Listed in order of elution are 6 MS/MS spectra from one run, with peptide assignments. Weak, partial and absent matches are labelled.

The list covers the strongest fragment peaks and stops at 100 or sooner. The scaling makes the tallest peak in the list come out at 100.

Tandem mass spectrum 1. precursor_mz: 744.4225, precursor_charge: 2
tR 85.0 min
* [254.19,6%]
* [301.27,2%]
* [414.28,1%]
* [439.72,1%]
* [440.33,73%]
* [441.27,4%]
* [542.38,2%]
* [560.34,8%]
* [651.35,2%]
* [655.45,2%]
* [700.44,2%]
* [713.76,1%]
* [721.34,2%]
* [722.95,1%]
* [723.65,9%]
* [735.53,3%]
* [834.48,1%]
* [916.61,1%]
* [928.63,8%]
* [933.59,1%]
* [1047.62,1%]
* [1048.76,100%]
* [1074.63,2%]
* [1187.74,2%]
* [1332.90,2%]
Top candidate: (+229.16)-ALGTGALDVAQSR
Est. probability: 90%
Chemical formula: C60[13C]4H111N18[15N]O21
Precursor mass error: -0.1 ppm
Intensity explained: 10%
Cleavages seen: 4 of 12
Measured neutral mass: 1486.830 Da
Cleavage: one end was not made by the enzyme
Interpreted peaks: 928.63: b8, 560.34: y5, 735.53: precursor-H2O^2, 1074.63: y11, 301.27: b1, 700.44: b6

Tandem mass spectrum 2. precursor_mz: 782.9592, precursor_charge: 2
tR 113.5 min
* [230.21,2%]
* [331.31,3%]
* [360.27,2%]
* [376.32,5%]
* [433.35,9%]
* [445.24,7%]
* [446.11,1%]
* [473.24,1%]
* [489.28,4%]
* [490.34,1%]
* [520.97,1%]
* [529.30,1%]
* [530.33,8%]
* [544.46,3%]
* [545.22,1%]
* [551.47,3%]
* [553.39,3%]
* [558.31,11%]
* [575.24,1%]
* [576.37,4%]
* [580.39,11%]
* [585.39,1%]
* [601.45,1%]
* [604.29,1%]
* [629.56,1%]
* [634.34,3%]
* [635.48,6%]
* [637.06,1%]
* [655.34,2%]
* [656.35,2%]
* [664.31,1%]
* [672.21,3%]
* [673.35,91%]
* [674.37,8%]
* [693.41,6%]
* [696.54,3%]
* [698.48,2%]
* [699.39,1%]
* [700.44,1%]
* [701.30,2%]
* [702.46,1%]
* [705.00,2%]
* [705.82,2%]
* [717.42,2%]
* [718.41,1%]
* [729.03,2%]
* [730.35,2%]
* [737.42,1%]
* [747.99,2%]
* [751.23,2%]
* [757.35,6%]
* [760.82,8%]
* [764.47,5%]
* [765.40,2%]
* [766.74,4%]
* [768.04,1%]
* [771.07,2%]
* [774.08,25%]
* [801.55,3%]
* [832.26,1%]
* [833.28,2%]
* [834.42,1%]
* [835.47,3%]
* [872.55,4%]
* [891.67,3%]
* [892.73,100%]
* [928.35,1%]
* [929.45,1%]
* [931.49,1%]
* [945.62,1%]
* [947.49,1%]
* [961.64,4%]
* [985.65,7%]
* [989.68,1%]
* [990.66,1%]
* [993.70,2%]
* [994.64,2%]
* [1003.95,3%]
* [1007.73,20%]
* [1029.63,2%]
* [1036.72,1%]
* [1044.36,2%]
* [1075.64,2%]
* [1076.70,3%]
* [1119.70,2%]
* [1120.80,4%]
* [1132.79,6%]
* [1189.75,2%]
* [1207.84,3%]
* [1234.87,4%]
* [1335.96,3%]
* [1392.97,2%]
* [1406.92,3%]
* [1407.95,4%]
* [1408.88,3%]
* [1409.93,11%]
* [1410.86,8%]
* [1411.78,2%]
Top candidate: (+229.16)-TNLN(+0.98)GAALFGK(+229.16)
Est. probability: 99%
Chemical formula: C65[13C]8H119N15[15N]2O20
Precursor mass error: +0.8 ppm
Intensity explained: 67%
Cleavages seen: 10 of 10
Measured neutral mass: 1563.904 Da
Interpreted peaks: 892.73: y7, 673.35: b4, 774.08: precursor-H2O^2, 1007.73: y8, 558.31: b3, 580.39: y3, 433.35: y2, 530.33: a3, 674.37: b4 isotope, 985.65: b8, 445.24: b2, 693.41: y4, 1132.79: b9, 764.47: y5, 376.32: y1, 1234.87: y10, 872.55: b7, 1120.80: y9, 801.55: b6, 835.47: y6, 331.31: b1, 765.40: y5 isotope, 730.35: b5, 655.34: b4-H2O, 1189.75: b10, 446.11: b2 isotope

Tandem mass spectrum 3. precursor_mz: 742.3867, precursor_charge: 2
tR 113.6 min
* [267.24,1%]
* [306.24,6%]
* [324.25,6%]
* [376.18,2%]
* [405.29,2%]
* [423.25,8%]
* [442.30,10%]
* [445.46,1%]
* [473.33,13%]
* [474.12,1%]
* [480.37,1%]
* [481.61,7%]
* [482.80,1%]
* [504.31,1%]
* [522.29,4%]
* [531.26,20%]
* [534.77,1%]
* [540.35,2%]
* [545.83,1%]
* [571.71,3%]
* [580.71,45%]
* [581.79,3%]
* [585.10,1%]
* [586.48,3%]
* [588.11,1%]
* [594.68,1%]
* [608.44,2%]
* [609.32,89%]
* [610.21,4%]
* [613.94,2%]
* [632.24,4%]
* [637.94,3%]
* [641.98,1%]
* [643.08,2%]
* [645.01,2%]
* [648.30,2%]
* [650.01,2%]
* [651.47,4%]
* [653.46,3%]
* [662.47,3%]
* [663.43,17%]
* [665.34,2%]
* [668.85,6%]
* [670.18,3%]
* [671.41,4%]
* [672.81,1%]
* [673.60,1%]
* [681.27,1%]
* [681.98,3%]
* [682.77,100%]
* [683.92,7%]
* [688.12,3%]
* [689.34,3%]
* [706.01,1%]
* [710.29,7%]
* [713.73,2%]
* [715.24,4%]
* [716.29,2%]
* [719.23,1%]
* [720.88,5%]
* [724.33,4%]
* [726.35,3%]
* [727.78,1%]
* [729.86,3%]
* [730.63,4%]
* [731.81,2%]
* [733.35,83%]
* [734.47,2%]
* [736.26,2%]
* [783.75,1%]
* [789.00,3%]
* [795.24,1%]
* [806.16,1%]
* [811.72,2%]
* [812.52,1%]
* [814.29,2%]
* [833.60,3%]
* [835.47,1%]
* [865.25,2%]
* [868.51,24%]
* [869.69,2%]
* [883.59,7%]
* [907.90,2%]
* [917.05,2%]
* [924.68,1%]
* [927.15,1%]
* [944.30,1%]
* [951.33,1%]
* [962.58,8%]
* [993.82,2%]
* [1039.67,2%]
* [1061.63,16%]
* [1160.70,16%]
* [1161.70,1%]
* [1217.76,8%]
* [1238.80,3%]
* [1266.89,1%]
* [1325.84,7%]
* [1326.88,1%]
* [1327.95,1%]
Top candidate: (+229.16)-QSPQYEVVGFT
Est. probability: 99%
Chemical formula: C65[13C]4H103N14[15N]O21
Precursor mass error: +2.1 ppm
Intensity explained: 24%
Cleavages seen: 5 of 10
Measured neutral mass: 1482.759 Da
Cleavage: one end was not made by the enzyme
Interpreted peaks: 733.35: precursor-H2O^2, 1061.63: b7, 1160.70: b8, 962.58: b6, 423.25: y4, 1217.76: b9, 306.24: y3-H2O, 324.25: y3, 651.47: y6, 522.29: y5, 653.46: b4-NH3, 833.60: b5, 1161.70: b8 isotope

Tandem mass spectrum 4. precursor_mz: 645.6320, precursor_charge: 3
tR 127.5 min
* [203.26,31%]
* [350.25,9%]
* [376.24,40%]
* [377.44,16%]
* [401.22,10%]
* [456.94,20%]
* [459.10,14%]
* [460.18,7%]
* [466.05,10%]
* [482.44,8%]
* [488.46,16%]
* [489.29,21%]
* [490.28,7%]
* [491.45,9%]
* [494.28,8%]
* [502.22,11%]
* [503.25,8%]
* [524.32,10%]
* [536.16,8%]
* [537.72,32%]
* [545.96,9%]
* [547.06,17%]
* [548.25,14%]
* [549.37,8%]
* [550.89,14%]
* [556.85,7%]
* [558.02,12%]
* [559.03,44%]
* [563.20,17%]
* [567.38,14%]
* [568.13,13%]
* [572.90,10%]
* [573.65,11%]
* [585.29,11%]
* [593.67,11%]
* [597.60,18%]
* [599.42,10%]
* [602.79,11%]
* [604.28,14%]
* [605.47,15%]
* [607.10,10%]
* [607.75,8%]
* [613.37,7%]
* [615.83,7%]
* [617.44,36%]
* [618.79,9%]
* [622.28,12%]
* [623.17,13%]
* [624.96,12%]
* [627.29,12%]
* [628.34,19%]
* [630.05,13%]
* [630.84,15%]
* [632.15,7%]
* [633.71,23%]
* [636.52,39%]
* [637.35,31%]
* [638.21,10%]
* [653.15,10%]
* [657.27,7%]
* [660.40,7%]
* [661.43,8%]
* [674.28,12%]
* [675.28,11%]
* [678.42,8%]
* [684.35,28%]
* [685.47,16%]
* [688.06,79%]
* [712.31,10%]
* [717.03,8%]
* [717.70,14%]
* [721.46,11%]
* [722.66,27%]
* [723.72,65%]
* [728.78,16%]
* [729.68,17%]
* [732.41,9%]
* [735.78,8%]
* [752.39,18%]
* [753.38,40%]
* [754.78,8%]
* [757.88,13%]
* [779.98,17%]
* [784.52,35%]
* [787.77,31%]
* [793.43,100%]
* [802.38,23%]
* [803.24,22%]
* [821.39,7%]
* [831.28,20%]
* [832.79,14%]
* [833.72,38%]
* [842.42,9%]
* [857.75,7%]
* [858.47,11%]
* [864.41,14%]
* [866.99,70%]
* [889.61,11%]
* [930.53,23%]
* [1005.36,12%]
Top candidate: (+229.16)-VQQDTEYNC(+57.02)FAFPS
Est. probability: 90%
Chemical formula: C83[13C]4H124N19[15N]O28S
Precursor mass error: +1.2 ppm
Intensity explained: 20%
Cleavages seen: 7 of 13
Measured neutral mass: 1933.874 Da
Cleavage: one end was not made by the enzyme
Interpreted peaks: 793.43: b11^2, 866.99: b12^2, 784.52: b11-H2O^2 or b5-NH3, 203.26: y2, 684.35: b9^2, 930.53: b6, 567.38: b3-H2O, 757.88: b10^2, 1005.36: y8, 585.29: b3, 842.42: y7, 350.25: y3

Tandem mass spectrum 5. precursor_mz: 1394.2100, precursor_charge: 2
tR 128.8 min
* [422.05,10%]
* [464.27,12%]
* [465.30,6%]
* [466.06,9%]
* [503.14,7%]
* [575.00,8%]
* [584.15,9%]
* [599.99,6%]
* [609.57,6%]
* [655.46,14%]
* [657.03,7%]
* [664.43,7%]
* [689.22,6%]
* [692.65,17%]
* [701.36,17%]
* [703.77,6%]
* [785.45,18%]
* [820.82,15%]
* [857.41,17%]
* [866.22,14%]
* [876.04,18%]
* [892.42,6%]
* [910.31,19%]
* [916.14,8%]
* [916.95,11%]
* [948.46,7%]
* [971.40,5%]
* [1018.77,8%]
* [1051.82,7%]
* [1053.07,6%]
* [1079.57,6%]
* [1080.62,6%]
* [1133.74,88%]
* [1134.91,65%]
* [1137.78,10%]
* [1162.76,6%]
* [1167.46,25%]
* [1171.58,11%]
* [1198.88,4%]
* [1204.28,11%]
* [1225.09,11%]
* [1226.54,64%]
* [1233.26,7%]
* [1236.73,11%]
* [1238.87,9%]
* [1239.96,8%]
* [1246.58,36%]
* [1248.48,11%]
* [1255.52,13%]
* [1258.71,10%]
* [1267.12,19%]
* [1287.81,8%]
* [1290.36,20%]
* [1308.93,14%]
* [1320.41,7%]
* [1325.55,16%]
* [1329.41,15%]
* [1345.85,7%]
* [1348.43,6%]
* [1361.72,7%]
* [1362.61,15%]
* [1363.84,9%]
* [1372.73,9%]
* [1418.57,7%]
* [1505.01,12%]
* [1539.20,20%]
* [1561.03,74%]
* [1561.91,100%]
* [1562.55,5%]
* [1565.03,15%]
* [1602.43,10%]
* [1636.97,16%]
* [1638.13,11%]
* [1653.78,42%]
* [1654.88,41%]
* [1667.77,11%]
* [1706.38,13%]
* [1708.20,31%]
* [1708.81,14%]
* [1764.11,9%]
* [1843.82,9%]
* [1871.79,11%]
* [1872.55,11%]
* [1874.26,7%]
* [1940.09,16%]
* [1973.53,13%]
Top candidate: (+229.16)-SPWTSQYFPTNDGQGAQPIPPLR via the M+1 peak
Est. probability: 98%
Chemical formula: C124[13C]4H189N32[15N]O37
Intensity explained: 38%
Cleavages seen: 7 of 22
Measured neutral mass: 2786.405 Da (M+1 peak)
Interpreted peaks: 1133.74: y11, 1561.03: y15, 1134.91: y11 isotope, 1226.54: b8, 1653.78: b12, 1654.88: b12 isotope, 1708.20: y16, 692.65: y6, 701.36: b4, 1636.97: b12-NH3, 820.82: y7, 1362.61: y13, 1638.13: b12-NH3 isotope, 1345.85: y13-NH3, 1051.82: a7, 1079.57: b7, 1198.88: a8

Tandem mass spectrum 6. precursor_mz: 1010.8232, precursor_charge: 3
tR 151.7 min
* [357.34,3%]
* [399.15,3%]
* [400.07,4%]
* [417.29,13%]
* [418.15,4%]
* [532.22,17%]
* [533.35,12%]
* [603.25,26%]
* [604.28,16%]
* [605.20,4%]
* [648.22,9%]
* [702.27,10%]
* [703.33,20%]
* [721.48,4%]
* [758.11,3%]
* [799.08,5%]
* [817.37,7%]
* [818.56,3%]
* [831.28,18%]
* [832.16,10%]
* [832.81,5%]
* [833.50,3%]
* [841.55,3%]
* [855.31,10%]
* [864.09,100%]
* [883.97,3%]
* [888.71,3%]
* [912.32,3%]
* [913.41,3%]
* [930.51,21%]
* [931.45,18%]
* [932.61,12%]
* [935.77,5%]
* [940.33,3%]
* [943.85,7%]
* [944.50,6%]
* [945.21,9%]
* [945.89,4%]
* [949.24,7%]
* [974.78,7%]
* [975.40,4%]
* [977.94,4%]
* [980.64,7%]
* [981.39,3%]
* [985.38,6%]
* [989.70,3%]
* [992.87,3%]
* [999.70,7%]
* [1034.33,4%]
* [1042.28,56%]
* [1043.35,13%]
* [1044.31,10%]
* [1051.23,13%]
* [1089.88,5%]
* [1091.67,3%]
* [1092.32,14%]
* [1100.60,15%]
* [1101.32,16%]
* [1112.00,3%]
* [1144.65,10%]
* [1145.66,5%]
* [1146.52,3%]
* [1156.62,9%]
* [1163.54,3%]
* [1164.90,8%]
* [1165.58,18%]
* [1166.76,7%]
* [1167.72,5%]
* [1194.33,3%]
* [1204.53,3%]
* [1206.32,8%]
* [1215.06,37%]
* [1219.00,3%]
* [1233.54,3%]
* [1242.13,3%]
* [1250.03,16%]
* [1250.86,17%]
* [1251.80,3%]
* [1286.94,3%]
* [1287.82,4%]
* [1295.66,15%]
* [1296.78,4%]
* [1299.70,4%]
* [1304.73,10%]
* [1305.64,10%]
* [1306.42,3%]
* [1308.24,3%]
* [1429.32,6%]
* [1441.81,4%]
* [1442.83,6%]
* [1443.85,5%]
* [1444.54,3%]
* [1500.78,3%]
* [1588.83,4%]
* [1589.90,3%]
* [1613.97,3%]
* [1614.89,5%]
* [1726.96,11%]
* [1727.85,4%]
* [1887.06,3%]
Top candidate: (+229.16)-VC(+57.02)TLNYGQ(+0.98)EFGNLC(+57.02)TIVEVADQNR
Est. probability: 75%
Close rivals: (+229.16)-VC(+57.02)TLN(+0.98)YGQEFGNLC(+57.02)TIVEVADQNR (confidence 15%)
These differ only in where the modification sits.
Measured neutral mass: 3029.448 Da
Interpreted peaks under the best match: 864.09: b13^2, 1042.28: b16-H2O^2, 1215.06: b19^2, 603.25: y5, 930.51: y8, 703.33: b4, 831.28: y7, 532.22: y4, 1250.03: b20^2, 1100.60: b17^2, 1295.66: b9, 1051.23: b16^2, 417.29: y3, 1726.96: b13, 1305.64: y11 isotope, 1304.73: y11, 1144.65: y10, 832.16: y7 isotope, 702.27: y6, 817.37: b5, 980.64: b6, 1442.83: b10, 1145.66: y10 isotope, 1443.85: b10 isotope, 1296.78: b9 isotope, 418.15: y3 isotope, 1727.85: b13 isotope, 1588.83: y14, 1589.90: y14 isotope, 399.15: y3-H2O, 818.56: b5 isotope

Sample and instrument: The sample was sourced from Paratrimastix pyriformis. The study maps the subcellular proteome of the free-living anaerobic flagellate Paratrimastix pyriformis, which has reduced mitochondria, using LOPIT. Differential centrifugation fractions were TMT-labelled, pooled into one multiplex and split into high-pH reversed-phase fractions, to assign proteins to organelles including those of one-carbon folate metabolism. Conditions of this sample: material: cells; tmt channels: differential centrifugation subcellular fractions (LOPIT). Cleavage enzyme: trypsin. Spectra from Orbitrap Fusion, fragmentation method CID. Fragment masses are of low resolution, good to about 0.5 m/z.